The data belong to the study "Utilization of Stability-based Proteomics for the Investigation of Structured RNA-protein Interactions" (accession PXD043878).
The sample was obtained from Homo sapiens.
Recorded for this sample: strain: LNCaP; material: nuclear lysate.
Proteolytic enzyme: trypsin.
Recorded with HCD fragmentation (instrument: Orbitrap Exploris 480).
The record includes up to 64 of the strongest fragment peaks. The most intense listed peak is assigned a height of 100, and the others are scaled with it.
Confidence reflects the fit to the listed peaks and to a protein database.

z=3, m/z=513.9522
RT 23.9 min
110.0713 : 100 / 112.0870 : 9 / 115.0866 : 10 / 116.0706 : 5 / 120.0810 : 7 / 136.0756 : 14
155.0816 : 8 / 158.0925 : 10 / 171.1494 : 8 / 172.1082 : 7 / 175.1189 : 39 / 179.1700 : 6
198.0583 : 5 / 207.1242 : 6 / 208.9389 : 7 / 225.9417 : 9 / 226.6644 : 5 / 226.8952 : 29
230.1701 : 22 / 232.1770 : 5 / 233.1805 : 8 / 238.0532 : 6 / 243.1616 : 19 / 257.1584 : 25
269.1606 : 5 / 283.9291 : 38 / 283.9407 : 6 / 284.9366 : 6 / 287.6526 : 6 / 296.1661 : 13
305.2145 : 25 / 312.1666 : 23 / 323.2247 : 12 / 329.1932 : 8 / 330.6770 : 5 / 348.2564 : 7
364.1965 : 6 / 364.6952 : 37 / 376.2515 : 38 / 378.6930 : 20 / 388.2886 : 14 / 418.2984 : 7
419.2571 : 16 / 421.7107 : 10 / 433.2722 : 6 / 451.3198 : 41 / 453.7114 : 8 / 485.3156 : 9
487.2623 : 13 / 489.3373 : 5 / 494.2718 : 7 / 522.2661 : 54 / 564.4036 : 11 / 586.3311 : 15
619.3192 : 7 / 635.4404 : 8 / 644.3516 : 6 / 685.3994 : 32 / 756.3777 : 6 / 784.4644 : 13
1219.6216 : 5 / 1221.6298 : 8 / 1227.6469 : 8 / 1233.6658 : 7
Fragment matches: 175.1189 is y1 +R, 329.1932 is y3 +PG, 487.2623 is y5 +GT, 586.3311 is y6 +V, 685.3994 is y7 +V, 784.4644 is y8 +V, 419.2571 is b1 +(+304.21)-N, 522.2661 is b2 +C, 619.3192 is b3 +P, 756.3777 is b4 +H, 378.6930 is b4²⁺, 158.0925 is y1-NH3, 312.1666 is y3-NH3, 494.2718 is a2, 110.0713 is immonium H, 112.0870 is immonium R-NH3, 305.2145 is cleaved tag
Best hit: (+304.21)-NCPHVVVGTPGR, 0.99
Modifications: a TMTpro tag on the N-terminus
Elemental formula: C60[13C]7H111N19[15N]2O18S
Calculated monoisotopic mass: 1538.8312 Da
Intensity explained: 42%
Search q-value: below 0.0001